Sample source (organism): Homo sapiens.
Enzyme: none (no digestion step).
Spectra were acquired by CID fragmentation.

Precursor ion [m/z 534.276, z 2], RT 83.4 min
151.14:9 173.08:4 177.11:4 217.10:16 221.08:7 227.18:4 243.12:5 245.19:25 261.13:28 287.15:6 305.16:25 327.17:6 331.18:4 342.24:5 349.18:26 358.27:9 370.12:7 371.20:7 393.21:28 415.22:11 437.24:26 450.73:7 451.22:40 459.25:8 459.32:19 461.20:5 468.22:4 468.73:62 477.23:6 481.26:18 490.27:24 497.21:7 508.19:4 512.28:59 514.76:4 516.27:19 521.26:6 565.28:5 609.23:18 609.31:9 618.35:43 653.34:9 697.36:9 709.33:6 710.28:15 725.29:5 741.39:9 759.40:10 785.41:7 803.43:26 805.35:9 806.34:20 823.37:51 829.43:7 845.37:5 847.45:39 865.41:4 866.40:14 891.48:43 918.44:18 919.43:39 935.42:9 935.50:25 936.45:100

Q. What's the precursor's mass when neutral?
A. Result 1066.537 Da; calc: (m/z − 1.00728) × 2.

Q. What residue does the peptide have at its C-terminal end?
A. L/I, that is, leucine or isoleucine.

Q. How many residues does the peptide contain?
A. Its length is 9 residues.

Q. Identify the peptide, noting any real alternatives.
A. FMDNTTLLI
Est. probability: 98%

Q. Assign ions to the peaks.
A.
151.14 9 ?
173.08 4 ?
177.11 4 ?
217.10 16 ?
221.08 7 ?
227.18 4 y2-H2O+
243.12 5 ?
245.19 25 y2+
261.13 28 ?
287.15 6 ?
305.16 25 ?
327.17 6 ?
331.18 4 ?
342.24 5 ?
349.18 26 ?
358.27 9 y3+
370.12 7 ?
371.20 7 ?
393.21 28 ?
415.22 11 ?
437.24 26 ?
450.73 7 ?
451.22 40 ?
459.25 8 ?
459.32 19 y4+
461.20 5 ?
468.22 4 ?
468.73 62 ?
477.23 6 ?
481.26 18 ?
490.27 24 ?
497.21 7 ?
508.19 4 b4+
512.28 59 ?
514.76 4 ?
516.27 19 ?
521.26 6 ?
565.28 5 ?
609.23 18 b5+
609.31 9 ?
618.35 43 ?
653.34 9 ?
697.36 9 ?
709.33 6 ?
710.28 15 b6+
725.29 5 ?
741.39 9 ?
759.40 10 ?
785.41 7 ?
803.43 26 ?
805.35 9 b7-H2O+
806.34 20 b7-NH3+
823.37 51 b7+
829.43 7 ?
845.37 5 ?
847.45 39 ?
865.41 4 ?
866.40 14 ?
891.48 43 ?
918.44 18 b8-H2O+
919.43 39 b8-NH3+
935.42 9 ?
935.50 25 ?
936.45 100 b8+

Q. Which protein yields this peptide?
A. Serine/threonine-protein kinase Nek9 (NEK9, Q8TD19), residues 118 to 126.

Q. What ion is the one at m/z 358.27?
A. The ion observed at m/z 358.27 is y3+. It represents the last 3 residues (LLI), charge 1+.